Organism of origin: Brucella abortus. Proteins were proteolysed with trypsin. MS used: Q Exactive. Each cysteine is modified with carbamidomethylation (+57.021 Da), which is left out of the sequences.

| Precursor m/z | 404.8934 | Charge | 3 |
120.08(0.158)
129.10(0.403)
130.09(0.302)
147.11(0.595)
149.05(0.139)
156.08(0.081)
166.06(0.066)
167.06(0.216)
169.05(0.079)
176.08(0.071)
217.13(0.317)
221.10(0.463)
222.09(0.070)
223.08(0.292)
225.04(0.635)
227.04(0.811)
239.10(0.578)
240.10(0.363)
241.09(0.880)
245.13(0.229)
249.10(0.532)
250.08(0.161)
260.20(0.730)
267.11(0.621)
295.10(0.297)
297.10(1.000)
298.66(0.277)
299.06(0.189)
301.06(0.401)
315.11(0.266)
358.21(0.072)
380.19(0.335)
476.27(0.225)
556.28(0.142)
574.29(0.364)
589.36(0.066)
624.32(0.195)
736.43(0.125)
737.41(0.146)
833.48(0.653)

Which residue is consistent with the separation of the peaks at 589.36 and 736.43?
The residue matching the gap of 147.07 is phenylalanine (F), residue mass 147.07.

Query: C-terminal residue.
Lysine (K)

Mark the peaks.
y1 +K at 147.11, y2 +I at 260.20, y4 +TD at 476.27, y5 +L at 589.36, y6 +F at 736.43, y7 +P at 833.48, b5 at 624.32, b6 +L at 737.41, y1-H2O at 129.10, y1-NH3 at 130.09, int(PFL) at 358.21, int(PFLTD) at 574.29, imm. F at 120.08

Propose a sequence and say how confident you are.
IEHPFLTDIK [confident, 99%]

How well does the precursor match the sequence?
Calculated m/z 404.8923 implies an error of +2.8 ppm.

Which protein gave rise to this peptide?
AMP nucleosidase (amn, Q2YMW4), residues 5 to 14.